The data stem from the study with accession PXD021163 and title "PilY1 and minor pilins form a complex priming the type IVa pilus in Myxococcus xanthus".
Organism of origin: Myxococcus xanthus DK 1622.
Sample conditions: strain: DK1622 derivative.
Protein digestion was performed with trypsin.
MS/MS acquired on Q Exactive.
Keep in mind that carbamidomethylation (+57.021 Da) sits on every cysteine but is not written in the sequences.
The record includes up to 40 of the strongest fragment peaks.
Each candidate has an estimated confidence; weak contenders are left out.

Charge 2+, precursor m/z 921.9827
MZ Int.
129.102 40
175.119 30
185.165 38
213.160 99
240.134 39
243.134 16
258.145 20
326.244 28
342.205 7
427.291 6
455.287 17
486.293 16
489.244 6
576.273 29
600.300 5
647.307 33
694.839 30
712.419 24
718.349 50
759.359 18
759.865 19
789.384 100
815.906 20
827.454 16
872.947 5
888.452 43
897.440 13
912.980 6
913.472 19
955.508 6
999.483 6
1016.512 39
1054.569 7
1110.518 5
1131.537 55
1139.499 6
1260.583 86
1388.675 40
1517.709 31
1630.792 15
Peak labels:
789.384	y8
213.160	b2
1260.583	y12
1131.537	y11
718.349	y7
888.452	y9
1388.675	y13
1016.512	y10
240.134	internal EK-H2O
185.165	a2
647.307	y6
1517.709	y14
694.839	y13++
175.119	y1
576.273	y5
326.244	b3
712.419	b6
815.906	y15++
258.145	internal EK
913.472	precursor-NH3++
759.865	y14++ iso1
759.359	y14++
455.287	b4
827.454	b7
243.134	internal IE
1630.792	y15
1054.569	b9
427.291	a4
912.980	precursor-H2O++
999.483	y10-NH3
955.508	b8
489.244	y4
Candidate: VLIEKEDQVAAASNAER - confident, 99%
Molecular formula: C77H131N23O29
Cleavages seen: 13 of 16
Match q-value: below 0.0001
Observed mass: 1841.951 Da
Residues the ladder does not order: V1-L2, N14-E16